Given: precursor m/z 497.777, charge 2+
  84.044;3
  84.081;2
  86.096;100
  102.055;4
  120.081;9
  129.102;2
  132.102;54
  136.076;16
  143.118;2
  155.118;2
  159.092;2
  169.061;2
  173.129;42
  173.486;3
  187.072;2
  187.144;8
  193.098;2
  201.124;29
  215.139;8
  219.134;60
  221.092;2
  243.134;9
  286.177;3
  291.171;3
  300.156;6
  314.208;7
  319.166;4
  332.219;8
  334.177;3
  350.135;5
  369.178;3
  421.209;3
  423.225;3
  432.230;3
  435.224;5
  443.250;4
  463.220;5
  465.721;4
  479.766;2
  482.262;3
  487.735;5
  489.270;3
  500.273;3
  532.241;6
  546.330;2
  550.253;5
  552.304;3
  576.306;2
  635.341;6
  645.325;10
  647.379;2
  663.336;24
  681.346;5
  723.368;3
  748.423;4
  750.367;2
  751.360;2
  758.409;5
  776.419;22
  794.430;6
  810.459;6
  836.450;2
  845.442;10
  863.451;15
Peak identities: 132.102 (y1), 219.134 (y2), 332.219 (y3), 552.304 (y5), 681.346 (y6), 794.430 (y7), 201.124 (b2), 314.208 (b3), 443.250 (b4), 500.273 (b5), 663.336 (b6), 776.419 (b7), 863.451 (b8), 482.262 (b5-H2O), 645.325 (b6-H2O), 758.409 (b7-H2O), 845.442 (b8-H2O), 173.129 (a2), 635.341 (a6), 748.423 (a7), 169.061 (int EG-H2O), 187.072 (int EG), 193.098 (int GY-CO), 215.139 (int IE-CO), 221.092 (int GY), 243.134 (int IE), 300.156 (int IEG), 334.177 (int GYI), 350.135 (int EGY), 421.209 (int GYIS), 463.220 (int IEGY), 84.044 (imm. E-H2O), 86.096 (imm. L/I), 102.055 (imm. E), 136.076 (imm. Y)
Potential peptides:
  SLIEGYISI (confidence 0.50)
  SLIEGYISL (confidence 0.50)
These differ only by I and L, which have the same mass.
Neutral mass: 993.539 Da

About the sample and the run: The sample derives from Homo sapiens. Recorded for this sample: run type: fraction series; strain: SK-N-MC expressing HLA-A*02:01; material: cells; health: Ewing sarcoma; treatment: interferon gamma; dose: 100 IU/mL; time: 24 h; extract: HLA class I peptides (bb7.2 immunoprecipitation); fraction: 3. The workflow contained no protease digestion step. Setup: Orbitrap Fusion, HCD.